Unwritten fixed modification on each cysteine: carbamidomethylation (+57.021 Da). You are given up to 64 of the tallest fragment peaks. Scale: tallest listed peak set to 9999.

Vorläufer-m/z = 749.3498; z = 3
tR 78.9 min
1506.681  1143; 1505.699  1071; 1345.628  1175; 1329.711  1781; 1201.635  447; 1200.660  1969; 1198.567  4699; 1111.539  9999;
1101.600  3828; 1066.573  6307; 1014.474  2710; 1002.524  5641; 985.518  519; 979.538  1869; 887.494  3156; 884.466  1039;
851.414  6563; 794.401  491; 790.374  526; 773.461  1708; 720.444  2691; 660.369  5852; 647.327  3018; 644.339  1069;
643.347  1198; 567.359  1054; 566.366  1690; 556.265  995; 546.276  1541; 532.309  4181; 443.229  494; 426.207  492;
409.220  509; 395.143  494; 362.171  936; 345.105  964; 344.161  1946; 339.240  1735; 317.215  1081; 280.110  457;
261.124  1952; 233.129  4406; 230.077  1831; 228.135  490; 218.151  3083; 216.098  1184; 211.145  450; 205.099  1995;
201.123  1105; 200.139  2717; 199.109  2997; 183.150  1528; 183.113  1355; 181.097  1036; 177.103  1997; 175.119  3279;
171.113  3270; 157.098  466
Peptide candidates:
#1 LGLDDNICFSPYGFTHFSR	99%
Modifications: only the fixed ones; Chemical formula: C102H144N26O30S; Calculated mass: 2245.0262 Da; Precursor mass error: +0.6 ppm; Share of listed intensity explained: 32%; Cleavages seen: 11 of 18; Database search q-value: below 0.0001; Observed mass: 2245.028 Da
What each peak is: 171.113 b2; 175.119 y1; 345.105 internal DDN; 409.220 y3; 426.207 y7++; 546.276 y4; 556.265 y9++; 647.327 y5; 794.401 y6; 851.414 y7; 1014.474 y8; 1111.539 y9; 1198.567 y10; 1345.628 y11
Probable co-eluting peptide: YPTMSPLKEVVDNIQSQVAK (3+), giving 218.151 y2; 261.124 b2; 362.171 b3; 532.309 y5; 660.369 y6; 887.494 y8; 1002.524 y9; 1200.660 y11

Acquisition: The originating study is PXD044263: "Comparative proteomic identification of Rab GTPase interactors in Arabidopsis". The material is from Arabidopsis thaliana. Digestion protease: trypsin. Note that the instrument was Q Exactive.